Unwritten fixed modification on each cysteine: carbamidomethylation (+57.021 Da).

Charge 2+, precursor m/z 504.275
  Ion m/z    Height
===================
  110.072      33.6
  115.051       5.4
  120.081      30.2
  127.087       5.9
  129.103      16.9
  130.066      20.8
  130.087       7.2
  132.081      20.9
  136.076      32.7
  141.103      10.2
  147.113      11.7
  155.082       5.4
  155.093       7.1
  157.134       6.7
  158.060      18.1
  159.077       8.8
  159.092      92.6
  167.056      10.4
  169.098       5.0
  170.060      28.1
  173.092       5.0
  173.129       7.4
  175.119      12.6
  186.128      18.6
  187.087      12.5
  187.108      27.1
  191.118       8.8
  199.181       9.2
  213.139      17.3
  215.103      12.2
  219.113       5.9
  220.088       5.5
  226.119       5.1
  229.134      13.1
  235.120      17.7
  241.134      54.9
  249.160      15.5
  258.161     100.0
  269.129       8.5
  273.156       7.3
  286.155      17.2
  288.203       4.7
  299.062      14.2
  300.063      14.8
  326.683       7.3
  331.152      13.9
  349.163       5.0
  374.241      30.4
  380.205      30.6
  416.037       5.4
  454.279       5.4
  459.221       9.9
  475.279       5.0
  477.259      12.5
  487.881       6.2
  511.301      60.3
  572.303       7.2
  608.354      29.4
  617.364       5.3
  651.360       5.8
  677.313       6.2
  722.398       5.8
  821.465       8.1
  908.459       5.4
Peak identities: y2 +K(gg)L (374.24); y3 +H (511.30); y4 +P (608.35); y5 +N (722.40); y6 +V (821.47); b2 +WV (286.16); a2 (258.16); internal-NPH (349.16); internal-PHK(gg) (477.26); immonium H (110.07); immonium W (159.09)
Rank 1: WVNPHK(gg)L (99%)
Calculated mass: 1006.5348 Da
Matched intensity: 37%
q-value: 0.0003
Organism: Homo sapiens
Precursor neutral mass: 1006.535 Da
Order not shown by the fragments: K6-L7

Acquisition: The biological material was derived from Homo sapiens. The study develops a data-independent acquisition workflow for antibody-enriched diGly (ubiquitin remnant) peptides and applies it to TNF signaling and the circadian ubiquitinome in human cell lines. The sample: strain: U2OS; material: cells; treatment: MG132 (proteasome inhibitor); dose: 10 µM; time: 4 h; medium: DMEM with 10% fetal bovine serum; extract: diGly (K-ε-GG) antibody enrichment; fraction: pool P2. Protease for the digest: trypsin. Instrument and fragmentation method: Q Exactive, HCD.